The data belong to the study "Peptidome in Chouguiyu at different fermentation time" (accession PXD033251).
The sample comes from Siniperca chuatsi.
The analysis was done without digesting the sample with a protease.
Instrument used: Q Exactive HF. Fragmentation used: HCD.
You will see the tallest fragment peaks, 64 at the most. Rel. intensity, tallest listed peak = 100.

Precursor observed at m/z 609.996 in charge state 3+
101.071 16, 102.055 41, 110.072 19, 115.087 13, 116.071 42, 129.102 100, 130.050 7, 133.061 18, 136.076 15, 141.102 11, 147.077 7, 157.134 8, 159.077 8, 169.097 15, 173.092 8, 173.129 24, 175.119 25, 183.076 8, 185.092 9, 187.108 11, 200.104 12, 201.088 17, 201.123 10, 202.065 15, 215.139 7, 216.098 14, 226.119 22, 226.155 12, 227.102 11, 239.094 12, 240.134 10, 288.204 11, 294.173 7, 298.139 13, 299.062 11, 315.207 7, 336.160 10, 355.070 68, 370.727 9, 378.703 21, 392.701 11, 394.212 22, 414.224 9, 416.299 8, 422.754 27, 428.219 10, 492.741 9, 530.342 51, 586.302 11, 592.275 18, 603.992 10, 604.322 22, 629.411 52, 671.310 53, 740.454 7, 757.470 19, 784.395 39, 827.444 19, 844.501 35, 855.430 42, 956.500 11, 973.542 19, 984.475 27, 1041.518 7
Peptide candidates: {"AQERADIAESQVNKLR": 0.99}
PTMs: none
Formula: C75H130N26O27
Share of listed intensity explained: 49%
Bond coverage: 11 of 15
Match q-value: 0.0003
Measured neutral mass: 1826.966 Da
Order taken from the database: A1-Q2, E3-D6
Peak annotations: 175.119 is y1 | 288.204 is y2 | 416.299 is y3 | 530.342 is y4 | 629.411 is y5 | 315.207 is y5++ | 757.470 is y6 | 844.501 is y7 | 422.754 is y7++ | 973.542 is y8 | 200.104 is b2 | 671.310 is b6 | 336.160 is b6++ | 784.395 is b7 | 392.701 is b7++ | 855.430 is b8 | 428.219 is b8++ | 984.475 is b9 | 492.741 is b9++ | 370.727 is y6-NH3++ | 183.076 is b2-NH3 | 603.992 is p-H2O+++ | 604.322 is p-NH3+++ | 173.092 is int(AE-CO) | 201.088 is int(AE) | 216.098 is int(SQ) | 101.071 is immonium Q | 102.055 is immonium E